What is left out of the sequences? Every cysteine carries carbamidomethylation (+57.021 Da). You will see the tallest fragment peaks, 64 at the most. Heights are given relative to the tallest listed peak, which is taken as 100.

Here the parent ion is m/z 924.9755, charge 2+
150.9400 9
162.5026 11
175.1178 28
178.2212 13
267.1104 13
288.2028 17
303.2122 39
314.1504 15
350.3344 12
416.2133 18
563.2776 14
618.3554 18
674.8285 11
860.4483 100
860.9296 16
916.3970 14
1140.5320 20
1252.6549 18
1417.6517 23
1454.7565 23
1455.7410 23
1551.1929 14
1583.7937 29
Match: KHETTASFLTDSLDKR
P(correct): 0.90
Modifications: none; Mass error: -0.7 ppm; Explained intensity: 34%; Protein's organism: Homo sapiens; Observed mass: 1847.936 Da; Order not shown by the fragments: A6-D11, S12-D14
Peak labels: 303.2122 y2, 1583.7937 y14, 175.1178 y1, 1454.7565 y13, 1252.6549 y11, 618.3554 y5, 860.9296 y15++

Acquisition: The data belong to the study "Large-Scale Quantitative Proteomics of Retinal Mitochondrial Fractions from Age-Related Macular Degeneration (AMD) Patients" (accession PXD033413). Taxon: Homo sapiens. The digestion used trypsin. Instrument for these spectra: Orbitrap Fusion Lumos.